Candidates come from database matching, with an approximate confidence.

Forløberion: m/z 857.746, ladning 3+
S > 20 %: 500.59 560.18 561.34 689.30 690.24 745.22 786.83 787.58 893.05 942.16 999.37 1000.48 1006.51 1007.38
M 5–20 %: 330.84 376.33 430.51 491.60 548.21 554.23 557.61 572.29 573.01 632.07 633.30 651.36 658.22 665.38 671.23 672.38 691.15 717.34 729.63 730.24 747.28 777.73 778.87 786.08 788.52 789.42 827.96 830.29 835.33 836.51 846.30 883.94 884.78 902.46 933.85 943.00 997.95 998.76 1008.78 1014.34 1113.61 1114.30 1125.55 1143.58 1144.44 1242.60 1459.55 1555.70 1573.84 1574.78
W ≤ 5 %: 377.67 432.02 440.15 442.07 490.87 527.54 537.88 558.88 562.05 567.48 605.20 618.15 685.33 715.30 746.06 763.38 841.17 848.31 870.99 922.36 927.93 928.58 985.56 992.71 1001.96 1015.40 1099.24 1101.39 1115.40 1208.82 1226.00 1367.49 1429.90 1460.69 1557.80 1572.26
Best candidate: (+229.16)-MHC(+57.02)PQMEWENPNVEPSK(+229.16) (firm, 99%)
Mods: a TMT 6/10/11-plex tag on the N-terminus, carbamidomethylation on C3 and a TMT 6/10/11-plex tag on K17
Chemical formula: C105[13C]8H173N27[15N]2O33S3
Calculated mass: 2570.2122 Da
Bonds covered: 10 of 16
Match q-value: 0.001
Protein match: Ankyrin repeat- and BTB/POZ domain-containing protein 3 (ABTB3, A6QL63)
Explained peaks: 942.16 -> b_13++, 560.18 -> y_3, 786.83 -> b_10++, 1006.51 -> b_14++, 689.30 -> y_4, 561.34 -> y_3 M+1, 999.37 -> y_7, 500.59 -> y_7++, 690.24 -> y_4 M+1, 902.46 -> y_6, 730.24 -> b_9++, 658.22 -> b_3, 835.33 -> b_11++, 671.23 -> y_4-H2O, 665.38 -> b_8++, 1242.60 -> y_9, 1113.61 -> y_8, 1143.58 -> b_7, 1014.34 -> b_6, 1144.44 -> b_7 M+1, 376.33 -> y_1, 1015.40 -> b_6 M+1, 1557.80 -> y_11

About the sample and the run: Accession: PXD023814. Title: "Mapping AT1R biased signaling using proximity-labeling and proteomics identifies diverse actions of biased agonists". Sample source (organism): Homo sapiens. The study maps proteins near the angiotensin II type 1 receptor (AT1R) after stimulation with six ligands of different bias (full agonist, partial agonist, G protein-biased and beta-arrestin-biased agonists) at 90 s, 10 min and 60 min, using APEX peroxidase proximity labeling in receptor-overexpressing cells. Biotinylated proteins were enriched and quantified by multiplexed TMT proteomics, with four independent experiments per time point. Sample conditions: material: cells (streptavidin-enriched proximity-labeled proteins); genotype: doxycycline-inducible AT1R-APEX overexpression; extract: biotin-streptavidin enrichment; method: TMT multiplexed labeling, Orbitrap. The peptides come from proteins digested with trypsin. Spectra were acquired by CID fragmentation. Fragment masses are of low resolution, good to about 0.5 m/z.